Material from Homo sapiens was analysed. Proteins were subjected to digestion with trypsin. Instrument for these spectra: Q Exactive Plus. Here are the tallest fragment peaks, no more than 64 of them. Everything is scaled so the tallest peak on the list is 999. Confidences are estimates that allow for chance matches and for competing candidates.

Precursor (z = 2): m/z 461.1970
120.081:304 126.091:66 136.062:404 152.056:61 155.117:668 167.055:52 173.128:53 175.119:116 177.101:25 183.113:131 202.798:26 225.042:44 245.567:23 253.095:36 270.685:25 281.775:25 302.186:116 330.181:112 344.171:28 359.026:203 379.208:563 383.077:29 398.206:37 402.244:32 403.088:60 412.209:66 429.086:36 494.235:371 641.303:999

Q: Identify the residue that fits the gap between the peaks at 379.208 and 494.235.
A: Observed difference: 115.027. Matching residue: aspartate (D). Residue mass: 115.027.

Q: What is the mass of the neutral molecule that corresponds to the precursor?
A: 920.379 Da, where the mass equals 2 times (m/z − 1.00728).

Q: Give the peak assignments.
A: 641.303 = y5; 379.208 = y3; 494.235 = y4; 120.081 = imm(F); 183.113 = b2-H3PO4; 175.119 = y1; 330.181 = b3-H3PO4; 412.209 = p-H3PO4²⁺; 253.095 = a2

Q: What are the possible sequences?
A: S[+79.9663]IFDGFR (prob. 0.99)

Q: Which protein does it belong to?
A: UBX domain-containing protein 7 (UBXN7, O94888), residues 106 to 112.